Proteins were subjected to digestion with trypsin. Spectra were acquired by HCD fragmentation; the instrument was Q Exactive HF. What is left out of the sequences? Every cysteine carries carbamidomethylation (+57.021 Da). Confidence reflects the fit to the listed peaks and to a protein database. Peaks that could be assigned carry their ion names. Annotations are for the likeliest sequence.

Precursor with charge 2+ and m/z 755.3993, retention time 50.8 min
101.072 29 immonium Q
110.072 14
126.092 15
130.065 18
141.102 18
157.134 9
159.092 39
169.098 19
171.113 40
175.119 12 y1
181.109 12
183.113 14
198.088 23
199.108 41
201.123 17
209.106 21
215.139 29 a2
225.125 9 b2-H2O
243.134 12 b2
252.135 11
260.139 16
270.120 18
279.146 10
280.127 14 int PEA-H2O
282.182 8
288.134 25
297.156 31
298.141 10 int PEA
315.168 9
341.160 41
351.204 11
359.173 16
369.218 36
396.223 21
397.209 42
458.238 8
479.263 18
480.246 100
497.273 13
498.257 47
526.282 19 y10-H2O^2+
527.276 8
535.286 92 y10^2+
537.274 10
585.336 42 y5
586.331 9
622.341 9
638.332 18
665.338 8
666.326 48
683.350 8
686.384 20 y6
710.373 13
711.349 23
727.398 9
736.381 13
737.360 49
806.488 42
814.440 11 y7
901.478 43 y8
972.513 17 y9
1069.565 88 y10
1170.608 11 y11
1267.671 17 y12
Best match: ELPTPASQTPEALR 99%
Mods: none; Elemental formula: C65H108N18O23; Theoretical neutral mass: 1508.7835 Da; Bonds covered: 9 of 13; Measured neutral mass: 1508.784 Da; Stretches of unproven order: E1-L2, P10-L13